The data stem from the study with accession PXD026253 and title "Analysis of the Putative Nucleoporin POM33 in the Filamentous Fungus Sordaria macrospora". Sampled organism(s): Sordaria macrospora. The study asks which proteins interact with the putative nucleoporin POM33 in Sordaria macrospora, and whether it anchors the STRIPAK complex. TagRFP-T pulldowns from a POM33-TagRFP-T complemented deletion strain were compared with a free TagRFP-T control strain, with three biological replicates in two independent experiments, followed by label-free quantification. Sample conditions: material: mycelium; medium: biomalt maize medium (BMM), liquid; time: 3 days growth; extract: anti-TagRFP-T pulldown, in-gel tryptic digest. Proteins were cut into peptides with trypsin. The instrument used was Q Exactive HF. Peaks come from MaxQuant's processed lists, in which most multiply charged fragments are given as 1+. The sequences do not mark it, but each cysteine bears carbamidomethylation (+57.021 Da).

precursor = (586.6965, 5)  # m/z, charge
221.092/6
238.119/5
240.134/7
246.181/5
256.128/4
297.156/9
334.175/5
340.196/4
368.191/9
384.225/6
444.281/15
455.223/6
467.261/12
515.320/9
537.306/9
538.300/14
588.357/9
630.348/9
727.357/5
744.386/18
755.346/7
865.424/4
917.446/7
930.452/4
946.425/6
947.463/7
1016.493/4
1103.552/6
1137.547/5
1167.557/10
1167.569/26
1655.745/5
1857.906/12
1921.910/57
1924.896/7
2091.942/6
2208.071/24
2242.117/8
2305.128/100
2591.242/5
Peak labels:
  246.181 y2
  537.306 y5
  1167.569 y11
  1921.910 y17
  2208.071 y20
  2305.128 y21
  2591.242 y25
  467.261 b6
  538.300 b7
  1857.906 y17-64
  1016.493 y18-18^2
  238.119 int. ASP-18
  240.134 int. APA
  256.128 int. ASP
  297.156 int. PAAG
  334.175 int. SFV
  368.191 int. PAAGA
  384.225 int. PSAK
  455.223 int. PAAGAS
  755.346 int. PQYTQH
Possible sequences: {"VAPAAGASPSAKPQYTQHPM[Oxidation]SDAIGSFVK": "90%"}
Theoretical neutral mass: 2928.4440 Da; Error: +0.7 ppm; Cleavages seen: 9 of 28; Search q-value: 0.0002; From protein: Nucleoporin POM33 (SMACR_00774, A0A8S8ZVA8); Protein's organism: Sordaria macrospora; Neutral mass: 2928.446 Da; Order taken from the database: V1-A4, A5-G6, S10-K12, P13-H18, P19-I24, G25-F27, V28-K29